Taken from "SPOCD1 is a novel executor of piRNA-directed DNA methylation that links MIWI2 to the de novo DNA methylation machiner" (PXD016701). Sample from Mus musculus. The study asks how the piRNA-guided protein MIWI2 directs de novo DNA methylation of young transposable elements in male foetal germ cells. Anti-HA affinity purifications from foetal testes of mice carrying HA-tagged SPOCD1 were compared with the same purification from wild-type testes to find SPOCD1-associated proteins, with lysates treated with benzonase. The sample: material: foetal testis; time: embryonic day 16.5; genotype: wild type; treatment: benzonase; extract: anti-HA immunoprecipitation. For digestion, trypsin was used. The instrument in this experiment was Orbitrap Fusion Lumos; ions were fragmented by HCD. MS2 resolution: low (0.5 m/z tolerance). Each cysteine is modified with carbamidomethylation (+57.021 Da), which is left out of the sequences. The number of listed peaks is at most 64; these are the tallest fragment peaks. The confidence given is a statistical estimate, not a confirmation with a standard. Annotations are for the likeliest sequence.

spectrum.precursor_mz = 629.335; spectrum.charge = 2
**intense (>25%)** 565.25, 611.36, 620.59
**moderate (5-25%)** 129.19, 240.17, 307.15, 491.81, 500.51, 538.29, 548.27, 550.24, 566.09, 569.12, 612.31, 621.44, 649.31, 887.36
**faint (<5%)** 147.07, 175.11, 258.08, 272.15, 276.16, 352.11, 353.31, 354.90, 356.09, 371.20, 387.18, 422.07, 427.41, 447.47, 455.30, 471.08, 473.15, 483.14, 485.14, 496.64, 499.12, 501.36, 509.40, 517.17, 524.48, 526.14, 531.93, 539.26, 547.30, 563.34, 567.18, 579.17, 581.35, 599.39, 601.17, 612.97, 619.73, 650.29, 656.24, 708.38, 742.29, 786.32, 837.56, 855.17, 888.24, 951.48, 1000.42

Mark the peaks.
y1 = 147.07, b2-18 = 240.17, b2 = 258.08, y2 = 307.15, b3 = 371.20, y3 = 422.07, b4-17 = 455.30, y4 = 550.24, y9^2 = 565.25, a5 = 581.35, precursor-18^2 = 620.59, y5 = 649.31, y5 13C = 650.29, b6 = 708.38, y6 = 786.32, y7 = 887.36, y7 13C = 888.24, b8 = 951.48, y8 = 1000.42

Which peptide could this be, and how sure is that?
EKLTHVKDCK, probability 0.99

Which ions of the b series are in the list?
b2, b3, b6 and b8.

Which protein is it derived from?
Piwi-like protein 4 (Piwil4, Q8CGT6), residues 84 to 93.